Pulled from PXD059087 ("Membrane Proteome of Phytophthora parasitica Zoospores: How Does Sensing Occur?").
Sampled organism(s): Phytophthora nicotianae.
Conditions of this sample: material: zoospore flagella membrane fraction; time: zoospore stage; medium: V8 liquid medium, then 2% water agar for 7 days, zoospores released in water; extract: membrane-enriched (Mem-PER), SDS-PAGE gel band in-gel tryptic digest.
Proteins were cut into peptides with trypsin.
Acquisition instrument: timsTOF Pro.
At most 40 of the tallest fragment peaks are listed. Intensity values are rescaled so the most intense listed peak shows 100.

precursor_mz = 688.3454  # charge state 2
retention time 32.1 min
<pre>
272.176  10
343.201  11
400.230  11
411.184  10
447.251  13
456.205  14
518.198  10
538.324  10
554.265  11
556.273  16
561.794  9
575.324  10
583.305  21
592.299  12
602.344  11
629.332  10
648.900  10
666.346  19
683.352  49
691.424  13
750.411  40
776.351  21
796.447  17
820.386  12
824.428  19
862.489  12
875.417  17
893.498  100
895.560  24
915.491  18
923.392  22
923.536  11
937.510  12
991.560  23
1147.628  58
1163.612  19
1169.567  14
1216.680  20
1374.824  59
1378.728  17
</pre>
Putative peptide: [Gln->pyro-Glu]-QQDQPLTFYPR (90%)
Monoisotopic mass: 1374.6568 Da
Precursor error: +14.1 ppm
Explained intensity: 26%
Bonds covered: 4 of 10
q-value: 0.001
Neutral mass: 1374.676 Da
Order taken from the database: Q1-Q4, T7-Y9, P10-R11
Assignments:
mz,ion
272.176,y2 +PR
683.352,y5 +TFY
796.447,y6 +L
893.498,y7 +P
447.251,y7 2+
776.351,b7-H2O